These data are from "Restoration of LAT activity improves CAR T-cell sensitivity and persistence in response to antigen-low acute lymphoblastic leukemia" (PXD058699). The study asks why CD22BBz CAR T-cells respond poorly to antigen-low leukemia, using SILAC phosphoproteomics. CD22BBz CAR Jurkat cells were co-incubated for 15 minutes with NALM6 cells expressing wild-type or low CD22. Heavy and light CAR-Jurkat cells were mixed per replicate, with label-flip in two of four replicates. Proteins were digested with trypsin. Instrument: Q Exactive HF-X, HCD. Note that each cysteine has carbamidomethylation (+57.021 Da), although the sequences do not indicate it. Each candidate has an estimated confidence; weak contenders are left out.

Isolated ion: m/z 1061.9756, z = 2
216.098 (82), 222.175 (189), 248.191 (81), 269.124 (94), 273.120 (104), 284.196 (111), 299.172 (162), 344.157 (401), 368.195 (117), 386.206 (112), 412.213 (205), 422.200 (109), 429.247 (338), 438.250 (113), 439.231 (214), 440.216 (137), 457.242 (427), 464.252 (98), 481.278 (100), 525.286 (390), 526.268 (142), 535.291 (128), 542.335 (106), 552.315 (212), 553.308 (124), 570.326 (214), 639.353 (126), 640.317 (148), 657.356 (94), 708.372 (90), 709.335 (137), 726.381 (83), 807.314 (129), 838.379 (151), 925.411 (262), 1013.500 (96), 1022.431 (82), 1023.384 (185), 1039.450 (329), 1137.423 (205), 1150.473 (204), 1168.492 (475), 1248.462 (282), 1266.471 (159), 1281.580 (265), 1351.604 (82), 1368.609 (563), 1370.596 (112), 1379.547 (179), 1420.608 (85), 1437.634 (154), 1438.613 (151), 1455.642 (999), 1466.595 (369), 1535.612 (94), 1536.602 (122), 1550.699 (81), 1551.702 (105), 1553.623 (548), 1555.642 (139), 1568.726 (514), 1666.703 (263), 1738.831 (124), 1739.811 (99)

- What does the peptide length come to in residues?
  Peptide length = 20 residues.

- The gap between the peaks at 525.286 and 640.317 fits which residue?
  The gap is 115.031, which matches aspartate (D), residue mass 115.027.

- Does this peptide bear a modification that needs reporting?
  Yes, the peptide has phosphorylation on S14 and a SILAC label on K20.

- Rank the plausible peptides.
  ASQGLLSSIENSES[Phospho]DSSEAK[Label:2H(4)]
Probability: 0.98

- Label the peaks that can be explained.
  m/z 222.175: y2
m/z 438.250: y4
m/z 525.286: y5
m/z 640.317: y6
m/z 807.314: y7
m/z 1023.384: y9
m/z 1137.423: y10
m/z 1266.471: y11
m/z 1379.547: y12
m/z 1466.595: y13
m/z 1553.623: y14
m/z 1666.703: y15
m/z 344.157: b4
m/z 457.242: b5
m/z 570.326: b6
m/z 657.356: b7
m/z 709.335: y7-H3PO4
m/z 838.379: y8-H3PO4
m/z 925.411: y9-H3PO4
m/z 1039.450: y10-H3PO4
m/z 1168.492: y11-H3PO4
m/z 1248.462: y11-H2O
m/z 1281.580: y12-H3PO4
m/z 1368.609: y13-H3PO4
m/z 1455.642: y14-H3PO4
m/z 1535.612: y14-H2O
m/z 1536.602: y14-NH3
m/z 1568.726: y15-H3PO4
m/z 1738.831: y17-H3PO4
m/z 269.124: b3-H2O
m/z 439.231: b5-H2O
m/z 440.216: b5-NH3
m/z 552.315: b6-H2O
m/z 553.308: b6-NH3
m/z 639.353: b7-H2O
m/z 726.381: b8-H2O
m/z 429.247: a5
m/z 542.335: a6
m/z 216.098: internal SQ
m/z 273.120: internal SQG
m/z 284.196: internal GLL
m/z 299.172: internal QGL
m/z 386.206: internal SQGL

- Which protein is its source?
  Telomere-associated protein RIF1 (RIF1, Q5UIP0), residues 1541 to 1560.

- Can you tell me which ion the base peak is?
  mz=1455.642; ion=y14-H3PO4; description=the last 14 residues (SSIENSESDSSEAK), charge 1+ after loss of phosphoric acid

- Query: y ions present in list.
  y2, y4, y5, y6, y7, y9, y10, y11, y12, y13, y14 and y15.